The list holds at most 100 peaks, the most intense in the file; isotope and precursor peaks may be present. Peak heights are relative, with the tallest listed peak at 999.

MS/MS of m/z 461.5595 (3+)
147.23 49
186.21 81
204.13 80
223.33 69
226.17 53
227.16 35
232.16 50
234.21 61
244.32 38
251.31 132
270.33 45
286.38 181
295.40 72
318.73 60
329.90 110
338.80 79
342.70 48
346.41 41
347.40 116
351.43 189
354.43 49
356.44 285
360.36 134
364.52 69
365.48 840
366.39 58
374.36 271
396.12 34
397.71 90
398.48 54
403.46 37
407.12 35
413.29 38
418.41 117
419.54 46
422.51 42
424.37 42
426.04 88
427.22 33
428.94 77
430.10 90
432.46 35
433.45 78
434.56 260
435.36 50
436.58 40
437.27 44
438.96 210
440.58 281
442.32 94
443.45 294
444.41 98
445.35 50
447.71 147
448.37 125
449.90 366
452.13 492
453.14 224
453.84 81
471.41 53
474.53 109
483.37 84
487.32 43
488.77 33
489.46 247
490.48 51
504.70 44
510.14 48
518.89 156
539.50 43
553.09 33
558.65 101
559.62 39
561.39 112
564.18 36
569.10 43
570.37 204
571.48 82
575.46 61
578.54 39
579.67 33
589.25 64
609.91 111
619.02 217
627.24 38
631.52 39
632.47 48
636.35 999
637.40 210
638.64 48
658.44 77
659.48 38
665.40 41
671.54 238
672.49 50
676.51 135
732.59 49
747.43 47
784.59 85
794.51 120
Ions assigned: 147.23 [y1], 234.21 [y2], 347.40 [y3], 418.41 [y4], 489.46 [y5], 636.35 [y6], 794.51 [y8], 397.71 [y8++], 570.37 [y11++], 244.32 [b2], 442.32 [b4], 676.51 [b6], 747.43 [b7], 374.36 [b7++], 447.71 [b8++], 483.37 [b9++], 518.89 [b10++], 365.48 [b7-H2O++], 438.96 [b8-H2O++], 561.39 [a5 or y11-H2O++], 619.02 [b12++ or y12-H2O++], 419.54 [y4 isotope], 490.48 [y5 isotope], 637.40 [y6 isotope]
Proposed peptide: KDPTM(+15.99)SAM(+15.99)AALSK (prob. 99%)
Molecular formula: C56H99N15O21S2
Cleavages seen: 10 of 12
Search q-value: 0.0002
Precursor neutral mass: 1381.657 Da

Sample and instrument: The study covers Bathymodiolus thermophilus and Bathymodiolus azoricus. Recorded for this sample: material: gill tissue. The protease used was trypsin. Low-resolution MS/MS; allow 0.5 m/z on fragment masses.